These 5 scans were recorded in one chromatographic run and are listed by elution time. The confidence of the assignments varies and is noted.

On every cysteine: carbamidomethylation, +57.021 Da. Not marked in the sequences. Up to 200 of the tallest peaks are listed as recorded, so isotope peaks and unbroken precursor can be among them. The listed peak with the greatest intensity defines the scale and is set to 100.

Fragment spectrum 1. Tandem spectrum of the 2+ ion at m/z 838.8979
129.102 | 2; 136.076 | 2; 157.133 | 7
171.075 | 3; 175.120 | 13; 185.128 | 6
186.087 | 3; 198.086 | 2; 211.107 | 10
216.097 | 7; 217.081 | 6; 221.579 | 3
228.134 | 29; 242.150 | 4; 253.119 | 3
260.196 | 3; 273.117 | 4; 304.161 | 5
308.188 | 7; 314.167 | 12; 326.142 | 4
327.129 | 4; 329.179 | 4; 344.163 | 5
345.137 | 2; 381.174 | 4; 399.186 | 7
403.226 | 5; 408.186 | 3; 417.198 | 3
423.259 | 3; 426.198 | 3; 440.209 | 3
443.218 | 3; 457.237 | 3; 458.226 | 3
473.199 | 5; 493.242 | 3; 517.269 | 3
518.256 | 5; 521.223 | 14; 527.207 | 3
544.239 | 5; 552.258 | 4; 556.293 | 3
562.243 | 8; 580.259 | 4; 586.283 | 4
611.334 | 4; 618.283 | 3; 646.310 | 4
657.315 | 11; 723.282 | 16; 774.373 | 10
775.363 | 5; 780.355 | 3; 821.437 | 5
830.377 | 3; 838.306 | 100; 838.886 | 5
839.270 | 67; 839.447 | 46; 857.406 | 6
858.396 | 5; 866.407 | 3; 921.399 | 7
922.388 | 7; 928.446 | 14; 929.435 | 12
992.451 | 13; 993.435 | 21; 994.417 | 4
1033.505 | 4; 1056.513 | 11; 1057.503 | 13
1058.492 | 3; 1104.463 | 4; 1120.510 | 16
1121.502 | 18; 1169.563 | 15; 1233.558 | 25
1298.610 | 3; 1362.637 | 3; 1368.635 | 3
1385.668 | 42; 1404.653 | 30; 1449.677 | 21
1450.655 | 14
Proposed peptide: VQSQLQAM[+15.9949]Q[+0.9840]ENVER
Confidence: 60%
Other candidates: VQSQLQAM[+15.9949]QEN[+0.9840]VER (confidence 25%); VQSQLQ[+0.9840]AM[+15.9949]QENVER (confidence 10%)
Identified fragments (top candidate):
175.120 y1
304.161 y2
403.226 y3
517.269 y4
646.310 y5
775.363 y6
922.388 y7
993.435 y8
1121.502 y9
1362.637 y11
1449.677 y12
228.134 b2
443.218 b4
858.396 y7-CH4SO
929.435 y8-CH4SO
1104.463 y9-NH3
1385.668 y12-CH4SO
780.355 y13-H2O²⁺
211.107 b2-NH3
426.198 b4-NH3
830.377 p-NH3²⁺

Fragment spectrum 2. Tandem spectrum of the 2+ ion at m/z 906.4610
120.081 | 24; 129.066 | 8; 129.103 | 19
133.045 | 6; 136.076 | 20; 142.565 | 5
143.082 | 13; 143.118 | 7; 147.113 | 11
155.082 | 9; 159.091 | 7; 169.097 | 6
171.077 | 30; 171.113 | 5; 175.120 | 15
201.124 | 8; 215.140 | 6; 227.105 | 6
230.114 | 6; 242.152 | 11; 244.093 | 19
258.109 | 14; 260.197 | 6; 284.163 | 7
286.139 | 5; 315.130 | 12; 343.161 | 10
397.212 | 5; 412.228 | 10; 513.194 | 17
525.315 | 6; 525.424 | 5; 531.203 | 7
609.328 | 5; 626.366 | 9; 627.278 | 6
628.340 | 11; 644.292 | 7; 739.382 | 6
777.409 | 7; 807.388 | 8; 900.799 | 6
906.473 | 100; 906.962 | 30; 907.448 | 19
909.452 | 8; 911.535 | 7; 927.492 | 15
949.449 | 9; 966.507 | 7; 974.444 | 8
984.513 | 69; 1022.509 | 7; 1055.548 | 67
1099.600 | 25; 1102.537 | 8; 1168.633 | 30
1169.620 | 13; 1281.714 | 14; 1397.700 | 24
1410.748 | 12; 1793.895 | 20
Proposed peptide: DQASQ[+0.9840]LLAGTEATLGHAK
Confidence: 98%
Other candidates: n/a
Identified fragments:
147.113 y1
412.228 y4
525.315 y5
626.366 y6
927.492 y9
984.513 y10
1055.548 y11
1168.633 y12
1281.714 y13
1410.748 y14
244.093 b2
315.130 b3
531.203 b5
644.292 b6
129.103 y1-H2O
201.124 y2-NH3
609.328 y6-NH3
966.507 y10-H2O
513.194 b5-H2O
129.066 AG internal
143.118 LG-CO internal
171.113 LG internal
215.140 TL internal
230.114 AGT internal
242.152 LAG internal

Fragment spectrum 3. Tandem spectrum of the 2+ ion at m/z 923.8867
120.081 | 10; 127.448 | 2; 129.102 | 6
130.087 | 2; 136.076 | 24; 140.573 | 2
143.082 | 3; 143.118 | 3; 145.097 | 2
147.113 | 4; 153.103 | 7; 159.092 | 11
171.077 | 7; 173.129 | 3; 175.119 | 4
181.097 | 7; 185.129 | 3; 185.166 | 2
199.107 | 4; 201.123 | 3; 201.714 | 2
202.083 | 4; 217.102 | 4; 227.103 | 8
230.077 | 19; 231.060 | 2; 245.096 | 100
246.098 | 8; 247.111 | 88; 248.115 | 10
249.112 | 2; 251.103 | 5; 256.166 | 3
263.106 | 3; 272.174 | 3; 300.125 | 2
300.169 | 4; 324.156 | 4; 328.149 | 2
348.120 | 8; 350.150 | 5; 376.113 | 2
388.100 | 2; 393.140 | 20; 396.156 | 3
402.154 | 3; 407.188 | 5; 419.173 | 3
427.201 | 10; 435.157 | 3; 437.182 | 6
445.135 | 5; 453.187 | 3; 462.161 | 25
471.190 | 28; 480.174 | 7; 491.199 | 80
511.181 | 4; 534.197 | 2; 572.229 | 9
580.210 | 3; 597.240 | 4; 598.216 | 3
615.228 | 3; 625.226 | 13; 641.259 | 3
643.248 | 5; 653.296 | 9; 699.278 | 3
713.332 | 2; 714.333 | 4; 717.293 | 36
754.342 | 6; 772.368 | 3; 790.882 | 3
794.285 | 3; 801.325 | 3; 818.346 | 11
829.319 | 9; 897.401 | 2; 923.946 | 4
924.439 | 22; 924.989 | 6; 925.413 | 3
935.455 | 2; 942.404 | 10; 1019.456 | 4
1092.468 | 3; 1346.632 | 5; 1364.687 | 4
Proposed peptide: NDYSYWLSTPEPM[+15.9949]PM
Confidence: 70%
Other candidates: NDYSYWLSTPEP[+15.9949]MPM (confidence 25%)
Identified fragments (top candidate):
247.111 y2
491.199 y4
717.293 y6
818.346 y7
230.077 b2
393.140 b3
480.174 b4
643.248 b5
829.319 b6
942.404 b7
427.201 y4-CH4SO
653.296 y6-CH4SO
699.278 y6-H2O
754.342 y7-CH4SO
376.113 b3-NH3
462.161 b4-H2O
625.226 b5-H2O
202.083 a2
801.325 a6
173.129 LS-CO internal
181.097 TP-H2O internal
199.107 TP internal
201.123 LS internal
217.102 PM[+15.9949]-CO internal
227.103 PE internal
245.096 PM[+15.9949] internal
251.103 YS internal
324.156 PEP internal
328.149 TPE internal
350.150 YW internal
419.173 SYW-H2O internal
437.182 SYW internal
471.190 PEPM[+15.9949] internal
136.076 imm. Y
159.092 imm. W
246.098 PM[+15.9949] internal 13C
248.115 y2 13C

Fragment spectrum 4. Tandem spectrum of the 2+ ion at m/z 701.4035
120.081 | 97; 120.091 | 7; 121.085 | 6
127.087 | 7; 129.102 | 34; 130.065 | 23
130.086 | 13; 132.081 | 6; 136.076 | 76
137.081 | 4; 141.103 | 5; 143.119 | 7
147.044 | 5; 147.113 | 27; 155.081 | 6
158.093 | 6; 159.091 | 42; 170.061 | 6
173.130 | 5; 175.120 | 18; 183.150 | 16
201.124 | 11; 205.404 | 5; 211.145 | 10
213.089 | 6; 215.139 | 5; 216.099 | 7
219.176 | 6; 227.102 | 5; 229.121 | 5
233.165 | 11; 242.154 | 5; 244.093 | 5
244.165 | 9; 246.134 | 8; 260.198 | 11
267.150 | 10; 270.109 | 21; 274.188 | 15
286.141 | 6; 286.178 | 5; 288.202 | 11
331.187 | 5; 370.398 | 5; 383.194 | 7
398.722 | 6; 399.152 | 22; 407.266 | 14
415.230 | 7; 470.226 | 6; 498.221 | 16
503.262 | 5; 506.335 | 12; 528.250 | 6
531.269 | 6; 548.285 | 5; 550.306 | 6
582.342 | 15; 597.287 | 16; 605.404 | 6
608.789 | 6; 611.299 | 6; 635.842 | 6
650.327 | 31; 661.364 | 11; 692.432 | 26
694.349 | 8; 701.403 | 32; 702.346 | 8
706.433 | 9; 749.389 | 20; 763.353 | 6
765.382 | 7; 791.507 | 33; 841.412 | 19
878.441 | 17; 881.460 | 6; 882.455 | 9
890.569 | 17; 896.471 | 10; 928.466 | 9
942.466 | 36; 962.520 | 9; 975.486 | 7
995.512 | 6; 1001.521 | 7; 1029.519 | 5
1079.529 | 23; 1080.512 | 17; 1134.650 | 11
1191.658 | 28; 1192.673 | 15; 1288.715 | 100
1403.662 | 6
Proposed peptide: IPGDQ[+0.9840]VVSVVFIK
Confidence: 99%
Other candidates: n/a
Identified fragments:
147.113 y1
260.198 y2
407.266 y3
506.335 y4
605.404 y5
692.432 y6
791.507 y7
890.569 y8
1134.650 y10
1191.658 y11
1288.715 y12
211.145 b2
383.194 b4
611.299 b6
896.471 b9
129.102 y1-H2O
130.086 y1-NH3
183.150 a2
701.403 p²⁺
270.109 PGD internal
286.178 VVS internal
399.152 PGDQ[+0.9840] internal
498.221 PGDQ[+0.9840]V internal
597.287 PGDQ[+0.9840]VV internal
120.081 imm. F
121.085 imm. F 13C

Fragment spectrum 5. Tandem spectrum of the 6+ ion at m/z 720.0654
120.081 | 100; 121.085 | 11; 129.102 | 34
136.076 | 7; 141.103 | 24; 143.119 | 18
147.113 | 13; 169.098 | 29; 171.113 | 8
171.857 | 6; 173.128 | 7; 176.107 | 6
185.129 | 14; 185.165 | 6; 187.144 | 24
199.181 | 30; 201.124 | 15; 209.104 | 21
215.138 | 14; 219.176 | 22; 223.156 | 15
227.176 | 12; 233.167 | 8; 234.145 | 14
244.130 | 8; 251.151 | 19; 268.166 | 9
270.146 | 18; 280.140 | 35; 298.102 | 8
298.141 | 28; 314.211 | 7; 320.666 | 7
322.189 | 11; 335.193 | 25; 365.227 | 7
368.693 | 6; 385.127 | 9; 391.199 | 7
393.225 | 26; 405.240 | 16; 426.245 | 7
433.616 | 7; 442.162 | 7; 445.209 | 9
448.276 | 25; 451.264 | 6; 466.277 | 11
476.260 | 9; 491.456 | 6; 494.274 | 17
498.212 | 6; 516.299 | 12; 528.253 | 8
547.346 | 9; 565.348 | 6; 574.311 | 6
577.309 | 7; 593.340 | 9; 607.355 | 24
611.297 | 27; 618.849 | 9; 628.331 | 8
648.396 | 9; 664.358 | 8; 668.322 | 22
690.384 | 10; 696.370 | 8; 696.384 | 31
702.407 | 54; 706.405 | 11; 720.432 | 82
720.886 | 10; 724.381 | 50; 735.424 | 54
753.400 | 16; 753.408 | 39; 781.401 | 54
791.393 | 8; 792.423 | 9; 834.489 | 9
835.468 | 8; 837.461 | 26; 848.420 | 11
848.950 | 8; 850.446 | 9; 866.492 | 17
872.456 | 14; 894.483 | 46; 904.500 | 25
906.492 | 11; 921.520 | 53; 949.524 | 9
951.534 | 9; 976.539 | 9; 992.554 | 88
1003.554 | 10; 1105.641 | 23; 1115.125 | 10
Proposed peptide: unknown

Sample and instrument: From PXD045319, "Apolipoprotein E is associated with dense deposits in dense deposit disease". Sample: Homo sapiens. FFPE kidney sections; glomeruli laser-microdissected, heat-extracted in Tris/zwittergent, reduced (TCEP), alkylated, trypsin/LysC digested; nanoLC C18 80-min gradient, DDA on Orbitrap Exploris 480 or Q Exactive HF. Experimental condition: material: laser-microdissected glomeruli (FFPE kidney biopsy). The peptides result from digestion with trypsin.